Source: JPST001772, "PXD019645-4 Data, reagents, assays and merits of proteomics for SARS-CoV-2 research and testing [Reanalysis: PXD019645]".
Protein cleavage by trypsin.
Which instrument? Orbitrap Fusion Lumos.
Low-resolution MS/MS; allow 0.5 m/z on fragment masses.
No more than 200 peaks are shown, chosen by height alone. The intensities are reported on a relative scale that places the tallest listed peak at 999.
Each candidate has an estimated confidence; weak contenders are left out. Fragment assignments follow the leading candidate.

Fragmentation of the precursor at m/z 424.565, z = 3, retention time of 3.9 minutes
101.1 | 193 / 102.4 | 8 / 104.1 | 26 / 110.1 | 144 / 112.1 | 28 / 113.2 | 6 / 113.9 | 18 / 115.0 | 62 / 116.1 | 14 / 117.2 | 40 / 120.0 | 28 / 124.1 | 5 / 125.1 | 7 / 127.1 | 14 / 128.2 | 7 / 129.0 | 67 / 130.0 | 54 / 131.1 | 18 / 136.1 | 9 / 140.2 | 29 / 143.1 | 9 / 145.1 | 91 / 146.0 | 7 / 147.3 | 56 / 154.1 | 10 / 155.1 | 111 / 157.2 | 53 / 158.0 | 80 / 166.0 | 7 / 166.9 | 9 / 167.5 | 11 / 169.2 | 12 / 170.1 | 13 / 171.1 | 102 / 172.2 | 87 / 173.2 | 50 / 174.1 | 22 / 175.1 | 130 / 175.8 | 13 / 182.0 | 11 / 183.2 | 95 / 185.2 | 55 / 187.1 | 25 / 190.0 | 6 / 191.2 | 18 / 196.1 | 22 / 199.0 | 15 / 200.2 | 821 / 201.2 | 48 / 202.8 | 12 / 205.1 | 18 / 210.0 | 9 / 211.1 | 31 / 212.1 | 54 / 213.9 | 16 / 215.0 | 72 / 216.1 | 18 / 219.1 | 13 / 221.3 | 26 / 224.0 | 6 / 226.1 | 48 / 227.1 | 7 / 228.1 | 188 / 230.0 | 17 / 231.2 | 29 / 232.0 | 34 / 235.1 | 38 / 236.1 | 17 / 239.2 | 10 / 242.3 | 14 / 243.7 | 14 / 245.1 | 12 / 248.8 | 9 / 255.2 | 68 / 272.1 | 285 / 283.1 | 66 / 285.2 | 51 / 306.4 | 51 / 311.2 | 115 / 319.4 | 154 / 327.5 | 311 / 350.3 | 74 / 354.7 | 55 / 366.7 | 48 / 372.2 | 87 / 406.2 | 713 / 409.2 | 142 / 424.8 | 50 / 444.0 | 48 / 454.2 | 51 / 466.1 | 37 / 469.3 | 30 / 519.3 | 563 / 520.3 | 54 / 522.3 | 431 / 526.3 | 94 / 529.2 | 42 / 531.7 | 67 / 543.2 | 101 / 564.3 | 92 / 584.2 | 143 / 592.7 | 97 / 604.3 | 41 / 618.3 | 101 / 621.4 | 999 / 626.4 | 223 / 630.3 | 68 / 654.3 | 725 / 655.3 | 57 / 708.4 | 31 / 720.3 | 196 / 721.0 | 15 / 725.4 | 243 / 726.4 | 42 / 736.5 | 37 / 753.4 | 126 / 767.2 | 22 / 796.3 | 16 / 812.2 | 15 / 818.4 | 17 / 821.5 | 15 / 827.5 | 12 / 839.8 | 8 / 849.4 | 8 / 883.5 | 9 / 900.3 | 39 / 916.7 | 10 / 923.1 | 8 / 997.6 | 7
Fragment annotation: 145.1 b(2), 158.0 y(1)-NH3, 175.1 y(1), 235.1 b(5) 2+, 327.5 b(7) 2+, 372.2 b(4), 406.2 y(4), 469.3 b(5), 519.3 y(5), 520.3 y(5) 13C, 526.3 b(6), 564.3 y(11) 2+, 592.7 y(12) 2+, 618.3 y(6), 654.3 b(7), 655.3 b(7) 13C, 753.4 b(8)
Possible sequences: {"SGARPGQVLSSGR": "firm"}
Modified residues: none
Share of listed intensity explained: 32%
Backbone bonds with an ion: 9 of 12
Precursor neutral mass: 1270.673 Da